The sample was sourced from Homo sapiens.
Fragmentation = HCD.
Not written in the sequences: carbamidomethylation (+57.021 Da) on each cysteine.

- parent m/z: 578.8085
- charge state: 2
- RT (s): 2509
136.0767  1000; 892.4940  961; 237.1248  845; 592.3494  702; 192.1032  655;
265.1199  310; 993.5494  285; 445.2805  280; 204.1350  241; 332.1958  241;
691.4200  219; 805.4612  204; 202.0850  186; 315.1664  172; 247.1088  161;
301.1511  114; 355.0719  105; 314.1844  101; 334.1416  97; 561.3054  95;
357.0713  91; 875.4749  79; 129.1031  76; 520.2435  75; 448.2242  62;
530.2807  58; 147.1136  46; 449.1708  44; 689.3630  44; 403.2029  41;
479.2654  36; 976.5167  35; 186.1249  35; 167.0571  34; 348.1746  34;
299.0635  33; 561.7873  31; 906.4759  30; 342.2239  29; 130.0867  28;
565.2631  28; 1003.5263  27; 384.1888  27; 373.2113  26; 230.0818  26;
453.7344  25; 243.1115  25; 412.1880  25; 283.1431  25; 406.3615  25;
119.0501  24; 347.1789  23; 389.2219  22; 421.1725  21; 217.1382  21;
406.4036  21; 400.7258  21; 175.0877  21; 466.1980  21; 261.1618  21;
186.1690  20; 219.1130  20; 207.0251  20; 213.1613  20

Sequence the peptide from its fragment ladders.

Precursor neutral mass is 1155.602 Da (m/z 578.8085, charge state 2+).

y series, reading in from the C-terminus, initial value water plus a proton (19.018):
y1 147.1136: +128.0958 = K
y2 204.1350: +57.0214 = G
y3 332.1958: +128.0608 = Q
y4 445.2805: +113.0847 = L/I
y5 592.3494: +147.0689 = F
y6 691.4200: +99.0706 = V
y7 805.4612: +114.0412 = N
y8 892.4940: +87.0328 = S
y9 993.5494: +101.0554 = T
Last y ion to MH+: 163.06 = Y

b series, reading in from the N-terminus, initial value a proton (1.007):
b2 265.1199: +264.1126 = possibly T + Y (order not shown)
b4 466.1980: +201.0781 = possibly N + S (order not shown)
b5 565.2631: +99.0651 = V

Match: YTSNVFLQGK, calculated mass 1155.592 Da. These steps cannot tell L from I.

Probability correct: 99%
Fragment assignments: 136.0767 -> imm Y | 892.4940 -> y8 | 237.1248 -> a2 | 592.3494 -> y5 | 265.1199 -> b2 | 993.5494 -> y9 | 445.2805 -> y4 | 204.1350 -> y2 | 332.1958 -> y3 | 691.4200 -> y6 | 805.4612 -> y7 | 202.0850 -> SN internal | 315.1664 -> y3-NH3 | 247.1088 -> b2-H2O | 301.1511 -> SNV internal | 314.1844 -> y3-H2O | 334.1416 -> b3-H2O | 875.4749 -> y8-NH3 | 129.1031 -> y1-H2O | 448.2242 -> SNVF internal | 147.1136 -> y1 | 449.1708 -> b4-NH3 | 976.5167 -> y9-NH3 | 186.1249 -> y2-H2O | 130.0867 -> y1-NH3 | 565.2631 -> b5 | 283.1431 -> SNV-H2O internal | 389.2219 -> FLQ internal | 466.1980 -> b4 | 261.1618 -> FL internal